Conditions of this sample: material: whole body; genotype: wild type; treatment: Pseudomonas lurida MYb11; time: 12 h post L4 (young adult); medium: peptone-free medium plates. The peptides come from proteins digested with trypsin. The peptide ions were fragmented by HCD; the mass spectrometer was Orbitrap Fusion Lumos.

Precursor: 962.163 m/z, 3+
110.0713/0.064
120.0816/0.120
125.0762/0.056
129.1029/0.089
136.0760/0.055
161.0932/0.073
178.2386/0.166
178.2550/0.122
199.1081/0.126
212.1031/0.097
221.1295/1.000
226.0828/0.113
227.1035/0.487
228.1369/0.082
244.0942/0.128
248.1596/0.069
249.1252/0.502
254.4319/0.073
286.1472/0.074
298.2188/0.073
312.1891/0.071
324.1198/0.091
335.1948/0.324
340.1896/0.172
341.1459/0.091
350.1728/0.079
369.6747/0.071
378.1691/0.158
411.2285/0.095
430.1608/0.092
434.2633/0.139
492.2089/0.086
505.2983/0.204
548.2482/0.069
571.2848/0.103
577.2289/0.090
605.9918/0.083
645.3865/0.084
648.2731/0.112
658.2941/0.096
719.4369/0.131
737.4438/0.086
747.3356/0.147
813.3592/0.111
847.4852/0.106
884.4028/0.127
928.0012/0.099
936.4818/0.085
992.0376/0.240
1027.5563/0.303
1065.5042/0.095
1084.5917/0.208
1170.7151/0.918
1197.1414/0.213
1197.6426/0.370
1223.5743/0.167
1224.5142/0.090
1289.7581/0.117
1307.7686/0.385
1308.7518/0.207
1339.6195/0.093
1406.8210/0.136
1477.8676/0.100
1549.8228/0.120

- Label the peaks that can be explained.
  248.1596 -> y2 +TK, 335.1948 -> y3 +S, 434.2633 -> y4 +V, 505.2983 -> y5 +A, 719.4369 -> y7 +TI, 847.4852 -> y8 +Q, 1170.7151 -> y11 +PIL, 1307.7686 -> y12 +H, 1406.8210 -> y13 +V, 1477.8676 -> y14 +A, 928.0012 -> y17++ +DDF, 992.0376 -> y19++ +GA, 1027.5563 -> y20++ +A, 1197.1414 -> y23++ +PEI, 249.1252 -> b2 +TF, 378.1691 -> b3 +E, 492.2089 -> b4 +N, 129.1029 -> y1-H2O, 1289.7581 -> y12-H2O, 645.3865 -> y12-H2O++, 884.4028 -> b8-H2O, 221.1295 -> a2, 350.1728 -> a3, 199.1081 -> internal PE-CO, 212.1031 -> internal NP, 226.0828 -> internal EN-H2O, 227.1035 -> internal PE, 244.0942 -> internal EN, 340.1896 -> internal PEI, 341.1459 -> internal ENP, 110.0713 -> imm(H), 120.0816 -> imm(F), 1197.6426 -> y23++ isotope

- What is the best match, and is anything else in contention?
  TFENPEIAGADDFAVHPILQTIAVSTK - firm

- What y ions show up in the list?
  y2, y3, y4, y5, y7, y8, y11, y12, y13, y14, y17, y19, y20 and y23.

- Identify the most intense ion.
  The ion observed at m/z 221.1295 is a2. It represents the first 2 residues (TF), charge 1+, minus CO.